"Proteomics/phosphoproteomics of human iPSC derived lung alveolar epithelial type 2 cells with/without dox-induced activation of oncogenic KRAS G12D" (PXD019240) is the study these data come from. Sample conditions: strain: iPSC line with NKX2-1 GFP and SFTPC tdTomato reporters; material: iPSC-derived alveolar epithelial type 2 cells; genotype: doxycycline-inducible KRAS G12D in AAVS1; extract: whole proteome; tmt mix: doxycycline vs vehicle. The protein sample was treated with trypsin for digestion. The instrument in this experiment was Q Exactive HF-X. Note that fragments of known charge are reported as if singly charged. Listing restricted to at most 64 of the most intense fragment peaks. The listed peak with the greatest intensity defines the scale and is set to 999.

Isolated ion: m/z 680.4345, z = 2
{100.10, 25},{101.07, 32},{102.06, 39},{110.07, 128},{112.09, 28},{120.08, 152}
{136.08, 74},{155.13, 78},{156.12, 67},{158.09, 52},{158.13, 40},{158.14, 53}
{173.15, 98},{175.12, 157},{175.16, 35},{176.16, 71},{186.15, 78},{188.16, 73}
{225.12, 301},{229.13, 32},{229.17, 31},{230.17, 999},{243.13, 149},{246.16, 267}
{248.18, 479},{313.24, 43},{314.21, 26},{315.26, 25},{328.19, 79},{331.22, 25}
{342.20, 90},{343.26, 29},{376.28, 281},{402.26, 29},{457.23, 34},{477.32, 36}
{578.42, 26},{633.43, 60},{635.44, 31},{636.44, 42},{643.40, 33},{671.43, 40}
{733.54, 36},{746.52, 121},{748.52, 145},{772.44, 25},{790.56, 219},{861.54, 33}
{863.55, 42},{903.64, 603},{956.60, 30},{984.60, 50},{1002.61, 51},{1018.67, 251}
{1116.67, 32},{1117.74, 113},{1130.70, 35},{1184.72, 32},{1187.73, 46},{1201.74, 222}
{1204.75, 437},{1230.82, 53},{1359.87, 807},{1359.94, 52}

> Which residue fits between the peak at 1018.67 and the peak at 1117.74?
The peaks are 99.07 apart, matching valine (V) with residue mass 99.07.

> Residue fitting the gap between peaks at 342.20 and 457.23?
Gap 115.03: aspartate (D), residue mass 115.03.

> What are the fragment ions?
mz,ion
230.17,tag ion
1359.87,precursor+
903.64,y4+
225.12,b2-H2O+
376.28,y1+
1018.67,y5+
790.56,y3+
243.13,b2+
1117.74,y6+
342.20,b3+
328.19,internal-LVD
1230.82,y7+
984.60,b7+
671.43,precursor-H2O++
102.06,a1+
733.54,y2+
457.23,b4+
643.40,internal-DLGK(tmt)
956.60,a7+
314.21,a3+

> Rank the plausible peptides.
{"(ac)-SLVDLGK(tmt)K(tmt)": "high, 99%"}

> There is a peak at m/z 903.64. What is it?
m/z 903.64, ion y4+, the last 4 residues (LGKK), charge 1+.

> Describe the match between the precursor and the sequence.
That is an error of +0.4 ppm, since the calculated m/z is 680.4342.

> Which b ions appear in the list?
b2, b3, b4 and b7.